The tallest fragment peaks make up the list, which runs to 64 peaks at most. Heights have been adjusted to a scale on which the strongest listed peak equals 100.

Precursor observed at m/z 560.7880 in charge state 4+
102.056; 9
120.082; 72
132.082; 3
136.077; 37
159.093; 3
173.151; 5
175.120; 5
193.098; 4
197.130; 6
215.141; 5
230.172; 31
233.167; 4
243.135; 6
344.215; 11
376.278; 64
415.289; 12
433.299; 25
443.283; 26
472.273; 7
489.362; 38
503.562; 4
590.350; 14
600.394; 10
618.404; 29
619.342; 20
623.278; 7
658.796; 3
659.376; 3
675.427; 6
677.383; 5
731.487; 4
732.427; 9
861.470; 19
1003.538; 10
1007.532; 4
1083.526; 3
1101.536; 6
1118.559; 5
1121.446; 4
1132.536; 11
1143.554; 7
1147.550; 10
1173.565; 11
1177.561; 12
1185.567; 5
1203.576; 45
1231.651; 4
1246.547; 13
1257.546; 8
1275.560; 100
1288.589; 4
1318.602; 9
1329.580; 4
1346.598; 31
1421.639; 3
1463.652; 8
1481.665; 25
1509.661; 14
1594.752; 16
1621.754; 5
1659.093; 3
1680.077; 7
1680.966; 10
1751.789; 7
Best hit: [TMT6plex]-GGVFSNSMIDAYIELK[TMT6plex] plus a calcium ion in place of two protons (+37.947 Da), site not determined, probability 90%
Source protein: Glutamine synthetase (glnA1, Q0K990)
Location: 434-449
Measured neutral mass: 2239.123 Da
Annotated peaks:
376.28,y1 +K[TMT6plex]
489.36,y2 +L
618.40,y3 +E
731.49,y4 +I
1118.56,y7 +D[Cation:Ca]AY
1231.65,y8 +I
344.22,b2 +[TMT6plex]-GG
443.28,b3 +V
590.35,b4 +F
677.38,b5 +S
1275.56,b10
1346.60,b11 +A
1509.66,b12 +Y
1751.79,b14 +IE
600.39,y3-18
1101.54,y7-17
659.38,b5-18
1257.55,b10-18
1329.58,b11-17
415.29,a3
1318.60,a11
1481.67,a12
215.14,IE-28 internal
243.14,IE internal
102.06,imm(E)
120.08,imm(F)
136.08,imm(Y)
230.17,tag ion

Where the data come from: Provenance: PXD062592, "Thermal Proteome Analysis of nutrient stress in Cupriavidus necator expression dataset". This one is from Cupriavidus necator H16. Enzyme: trypsin. The experiment used Q Exactive as its mass spectrometer. Peaks come from MaxQuant's processed lists, in which most multiply charged fragments are given as 1+.